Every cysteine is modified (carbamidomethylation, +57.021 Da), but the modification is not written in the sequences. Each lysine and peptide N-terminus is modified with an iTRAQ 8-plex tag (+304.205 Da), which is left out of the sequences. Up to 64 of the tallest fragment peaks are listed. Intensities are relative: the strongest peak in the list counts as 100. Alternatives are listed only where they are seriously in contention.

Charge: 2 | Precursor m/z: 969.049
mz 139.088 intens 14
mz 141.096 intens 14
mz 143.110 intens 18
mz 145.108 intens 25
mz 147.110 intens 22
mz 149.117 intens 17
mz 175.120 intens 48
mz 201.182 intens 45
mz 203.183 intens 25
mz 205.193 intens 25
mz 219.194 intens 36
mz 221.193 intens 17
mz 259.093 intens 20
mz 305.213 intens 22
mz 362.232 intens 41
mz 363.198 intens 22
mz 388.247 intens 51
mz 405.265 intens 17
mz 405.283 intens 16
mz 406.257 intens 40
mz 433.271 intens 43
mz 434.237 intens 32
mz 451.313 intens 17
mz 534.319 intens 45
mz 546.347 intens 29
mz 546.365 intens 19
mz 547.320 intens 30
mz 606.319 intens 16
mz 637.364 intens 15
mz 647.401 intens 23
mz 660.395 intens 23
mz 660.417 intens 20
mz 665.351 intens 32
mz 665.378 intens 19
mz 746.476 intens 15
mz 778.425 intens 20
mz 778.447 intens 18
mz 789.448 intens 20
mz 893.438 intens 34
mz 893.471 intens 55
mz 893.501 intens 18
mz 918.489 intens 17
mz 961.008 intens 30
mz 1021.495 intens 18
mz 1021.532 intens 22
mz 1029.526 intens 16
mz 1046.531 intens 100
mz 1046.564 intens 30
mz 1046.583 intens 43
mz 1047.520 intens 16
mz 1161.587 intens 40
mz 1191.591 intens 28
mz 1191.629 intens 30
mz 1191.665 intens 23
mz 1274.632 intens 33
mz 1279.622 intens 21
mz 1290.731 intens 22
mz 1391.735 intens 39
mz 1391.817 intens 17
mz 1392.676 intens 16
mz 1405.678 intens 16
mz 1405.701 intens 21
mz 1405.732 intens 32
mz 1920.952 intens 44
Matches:
- GALTVGITNTVGSSISR 99%
Molecular formula: C75[13C]7H145N24[15N]O28; Calculated mass: 1936.0896 Da; Share of listed intensity explained: 20%; Bonds covered: 8 of 16; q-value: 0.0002; Source protein: glutamine--fructose-6-phosphate transaminase (isomerizing) (GFPT1, A0ABI7ZBA2); Protein positions: 468-484; Organism: Felis catus; Observed mass: 1936.083 Da; Stretches of unproven order: G6-I7, T8-V11, G12-S16
Fragment assignments:
175.120	y1
305.213	tag ion
362.232	b1
405.283	a2
433.271	b2
546.347	b3
606.319	y6
647.401	b4
746.476	b5
1021.532	y10
1191.629	y12
1391.735	y14
Likely co-fragmented peptide: TQMLDQEELLASTR [z=2] - y3 363.198, y4 434.237, b2 534.319, y5 547.320, y7 789.448, b5 893.471, y8 918.489, y12 1405.701

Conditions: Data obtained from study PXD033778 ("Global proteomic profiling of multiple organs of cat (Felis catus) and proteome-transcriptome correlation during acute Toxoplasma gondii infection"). Organism of origin: Felis catus. Recorded for this sample: time: 7 days post-infection. Digestion: trypsin. Measurements were performed with TripleTOF 5600 as the instrument.